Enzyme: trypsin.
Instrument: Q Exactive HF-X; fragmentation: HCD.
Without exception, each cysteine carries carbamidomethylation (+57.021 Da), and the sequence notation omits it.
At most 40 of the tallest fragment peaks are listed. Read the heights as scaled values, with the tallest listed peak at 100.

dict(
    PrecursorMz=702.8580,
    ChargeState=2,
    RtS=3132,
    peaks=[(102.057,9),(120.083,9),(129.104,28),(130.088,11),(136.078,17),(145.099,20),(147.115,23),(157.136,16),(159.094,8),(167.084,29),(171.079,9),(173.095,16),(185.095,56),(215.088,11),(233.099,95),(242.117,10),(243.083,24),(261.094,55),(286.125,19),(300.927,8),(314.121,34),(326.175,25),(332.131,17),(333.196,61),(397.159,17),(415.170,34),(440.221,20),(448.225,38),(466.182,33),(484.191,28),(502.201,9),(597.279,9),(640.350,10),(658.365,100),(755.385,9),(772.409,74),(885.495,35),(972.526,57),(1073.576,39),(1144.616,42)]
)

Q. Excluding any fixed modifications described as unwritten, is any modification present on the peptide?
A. Modifications to report: none.

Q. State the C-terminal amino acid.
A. K, lysine.

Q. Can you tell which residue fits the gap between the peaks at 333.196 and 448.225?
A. The distance between the peaks is 115.029, which fits the residue mass of aspartate (D), 115.027.

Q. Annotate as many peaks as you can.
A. 147.115 is y_1; 333.196 is y_2; 448.225 is y_3; 658.365 is y_5; 772.409 is y_6; 885.495 is y_7; 972.526 is y_8; 1073.576 is y_9; 1144.616 is y_10; 261.094 is b_2; 332.131 is b_3; 129.104 is y_1-H2O; 130.088 is y_1-NH3; 640.350 is y_5-H2O; 755.385 is y_6-NH3; 243.083 is b_2-H2O; 314.121 is b_3-H2O; 415.170 is b_4-H2O; 502.201 is b_5-H2O; 102.057 is a_1; 233.099 is a_2; 145.099 is int(AT-CO); 173.095 is int(AT); 326.175 is int(PID); 440.221 is int(NPID); 159.094 is immonium W

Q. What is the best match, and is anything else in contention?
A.
1) EMATSINPIDWK (0.99)